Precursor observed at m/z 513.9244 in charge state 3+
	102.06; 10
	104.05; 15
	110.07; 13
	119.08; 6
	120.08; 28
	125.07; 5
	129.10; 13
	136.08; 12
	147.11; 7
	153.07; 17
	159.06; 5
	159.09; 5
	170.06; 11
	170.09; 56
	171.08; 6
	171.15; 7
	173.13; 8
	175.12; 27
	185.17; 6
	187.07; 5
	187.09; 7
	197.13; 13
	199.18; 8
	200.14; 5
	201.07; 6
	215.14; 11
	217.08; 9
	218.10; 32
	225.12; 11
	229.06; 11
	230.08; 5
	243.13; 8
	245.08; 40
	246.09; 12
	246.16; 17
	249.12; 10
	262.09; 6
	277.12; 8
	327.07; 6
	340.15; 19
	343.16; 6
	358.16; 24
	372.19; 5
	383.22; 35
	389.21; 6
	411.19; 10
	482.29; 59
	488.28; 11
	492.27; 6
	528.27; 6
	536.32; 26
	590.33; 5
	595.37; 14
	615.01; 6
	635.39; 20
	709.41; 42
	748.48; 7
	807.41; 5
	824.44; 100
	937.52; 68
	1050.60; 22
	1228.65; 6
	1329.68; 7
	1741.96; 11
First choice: NMDELIDNIVHAR (0.99)
Modified residues: none
Theoretical neutral mass: 1538.7511 Da
Precursor mass error: +0.2 ppm
Explained intensity: 61%
Cleavages seen: 11 of 12
Order not shown by the fragments: N1-M2
Peak annotations:
imm(E) 102.06
imm(M) 104.05
imm(H) 110.07
y1 175.12
internal EL-CO 215.14
internal DE-CO 217.08
a2 218.10
internal EL-H2O 225.12
b2-NH3 229.06
internal DN 230.08
internal EL 243.13
internal DE 245.08
b2 246.09
y2 246.16
internal DEL-H2O 340.15
internal IDN 343.16
internal DEL 358.16
y3 383.22
y4 482.29
y10(2+) 590.33
y5 595.37
y6 709.41
y7-NH3 807.41
y7 824.44
y8 937.52
y9 1050.60

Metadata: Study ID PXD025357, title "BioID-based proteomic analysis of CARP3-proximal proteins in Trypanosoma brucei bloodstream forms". Organism: Trypanosoma brucei. Recorded for this sample: material: cells; time: bloodstream form. Digestion was done with trypsin. Instrument of acquisition: Q Exactive. Fragment peaks have been charge-reduced to 1+ wherever their charge could be determined.